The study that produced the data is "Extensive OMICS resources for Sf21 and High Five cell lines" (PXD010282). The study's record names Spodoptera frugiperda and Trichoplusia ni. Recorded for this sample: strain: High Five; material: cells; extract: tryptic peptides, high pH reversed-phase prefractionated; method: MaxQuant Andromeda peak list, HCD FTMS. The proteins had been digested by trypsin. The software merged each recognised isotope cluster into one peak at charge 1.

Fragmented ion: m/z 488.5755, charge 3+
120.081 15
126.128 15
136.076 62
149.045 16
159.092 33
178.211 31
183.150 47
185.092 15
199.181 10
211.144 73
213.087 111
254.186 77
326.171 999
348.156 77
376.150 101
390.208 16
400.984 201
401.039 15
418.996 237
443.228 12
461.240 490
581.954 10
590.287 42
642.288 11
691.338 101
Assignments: [(390.208, "y3"), (461.240, "y4"), (590.287, "y5"), (691.338, "y6"), (443.228, "y4-H2O"), (642.288, "b6-H2O"), (159.092, "W immonium")]
Putative IDs: {"GTWSDLITEATNR": 0.90}
Monoisotopic mass: 1462.7052 Da; Precursor error: -0.4 ppm; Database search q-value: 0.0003; From protein: Facilitated trehalose transporter Tret1-like (LOC113507012, A0A7E5WXU7); Position in protein: 233-245; Residues whose order the peaks leave open: G1-I7, T11-R13